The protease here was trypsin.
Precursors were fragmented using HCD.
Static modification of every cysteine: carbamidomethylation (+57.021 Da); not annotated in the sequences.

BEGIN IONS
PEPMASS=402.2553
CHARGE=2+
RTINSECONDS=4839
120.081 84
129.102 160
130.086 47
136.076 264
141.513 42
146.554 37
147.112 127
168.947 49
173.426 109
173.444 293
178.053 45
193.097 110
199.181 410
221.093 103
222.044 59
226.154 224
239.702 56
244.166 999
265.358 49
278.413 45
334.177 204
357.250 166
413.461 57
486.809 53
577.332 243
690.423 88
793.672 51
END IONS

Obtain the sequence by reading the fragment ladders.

A precursor at m/z 402.2553 with charge 2+ means a neutral mass of 802.496 Da.

y ions read from the C-terminal end; the starting point is water plus a proton (19.018):
y1 147.112: +128.094 = K
y2 244.166: +97.054 = P
y3 357.250: +113.084 = L/I
y5 577.332: +220.082 = tentatively G + Y, order unknown
y6 690.423: +113.091 = L/I
The whole peptide (MH+) lies 113.08 above the last y ion, matching L/I

Together the steps give LL<gap 220.082>LPK, with each open stretch written as its mass. L = Leu or Ile.

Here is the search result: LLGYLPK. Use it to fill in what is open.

GY accounts for the 220.082 gap (calc. 220.085).
Its calculated mass is 802.495 Da, and the precursor gives 802.496.

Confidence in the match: 0.98
Labelled peaks:
mz,ion
147.112,y1
244.166,y2
357.250,y3
577.332,y5
690.423,y6
129.102,y1-H2O
130.086,y1-NH3
226.154,y2-H2O
199.181,a2
193.097,int(GY-CO)
221.093,int(GY)
334.177,int(LGY)
136.076,Imm-Y